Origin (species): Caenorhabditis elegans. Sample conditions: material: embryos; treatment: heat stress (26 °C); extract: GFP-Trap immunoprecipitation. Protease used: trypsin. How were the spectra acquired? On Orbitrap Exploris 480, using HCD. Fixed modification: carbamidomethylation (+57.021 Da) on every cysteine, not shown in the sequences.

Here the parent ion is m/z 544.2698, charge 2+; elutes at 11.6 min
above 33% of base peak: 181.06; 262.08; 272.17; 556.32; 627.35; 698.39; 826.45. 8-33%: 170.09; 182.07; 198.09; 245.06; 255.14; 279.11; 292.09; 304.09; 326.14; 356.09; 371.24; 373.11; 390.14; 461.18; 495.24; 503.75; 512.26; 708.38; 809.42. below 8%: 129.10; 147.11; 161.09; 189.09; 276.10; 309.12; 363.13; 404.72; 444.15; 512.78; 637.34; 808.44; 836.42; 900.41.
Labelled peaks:
698.39 y7
627.35 y6
826.45 y8
556.32 y5
262.08 b2
272.17 y2
809.42 y8-NH3
390.14 b3
245.06 b2-NH3
198.09 b2-CH4SO
371.24 y3
461.18 b4
326.14 b3-CH4SO
255.14 y2-NH3
373.11 b3-NH3
276.10 internal M[Oxidation]Q
444.15 b4-NH3
Assignment: NM[Oxidation]QAAGQVPR
Confidence: 0.99
Mods: oxidation on M2
Formula: C43H74N16O15S
Intensity explained: 71%
Bonds covered: 6 of 9
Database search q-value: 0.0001
Organism: Caenorhabditis elegans
Order taken from the database: N1-M2, G6-Q7, P9-R10